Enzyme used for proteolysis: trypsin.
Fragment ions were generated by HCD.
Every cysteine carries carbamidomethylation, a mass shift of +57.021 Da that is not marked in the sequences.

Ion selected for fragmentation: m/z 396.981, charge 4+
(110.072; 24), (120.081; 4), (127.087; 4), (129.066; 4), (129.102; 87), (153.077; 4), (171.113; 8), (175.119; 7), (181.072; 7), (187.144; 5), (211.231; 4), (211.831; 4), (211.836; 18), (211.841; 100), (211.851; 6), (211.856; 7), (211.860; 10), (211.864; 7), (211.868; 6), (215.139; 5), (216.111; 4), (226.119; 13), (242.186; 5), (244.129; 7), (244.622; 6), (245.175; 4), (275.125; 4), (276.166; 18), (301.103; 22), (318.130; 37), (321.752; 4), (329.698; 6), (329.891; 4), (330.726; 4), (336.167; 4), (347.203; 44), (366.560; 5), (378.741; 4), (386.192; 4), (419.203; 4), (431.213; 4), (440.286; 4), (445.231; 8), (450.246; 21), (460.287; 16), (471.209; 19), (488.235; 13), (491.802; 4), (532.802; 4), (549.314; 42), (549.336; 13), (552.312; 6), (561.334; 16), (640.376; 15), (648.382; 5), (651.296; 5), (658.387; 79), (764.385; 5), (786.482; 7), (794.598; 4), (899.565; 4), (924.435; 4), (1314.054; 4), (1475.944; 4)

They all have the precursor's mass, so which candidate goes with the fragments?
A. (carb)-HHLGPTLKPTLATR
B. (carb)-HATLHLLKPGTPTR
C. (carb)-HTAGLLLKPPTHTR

(carb)-HHLGPTLKPTLATR, candidate A. Matches (b and y ions) = 17 for A, 4 for B and 3 for C.

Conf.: almost certain, 99%
Peak assignments:
658.39	y6
347.20	y3
318.13	b2
110.07	imm(H)
276.17	y2
561.33	y5
460.29	y4
640.38	y6-H2O
549.34	y10^2
488.24	b4
171.11	int. LG
175.12	y1
786.48	y7
181.07	b1
329.70	y6^2
244.62	b4^2
242.19	int. LK
215.14	int. TL
366.56	y10^3
187.14	int. TL-CO
216.11	b3^2
899.57	y8
491.80	y9-H2O^2
440.29	int. PTLK
431.21	b3
153.08	a1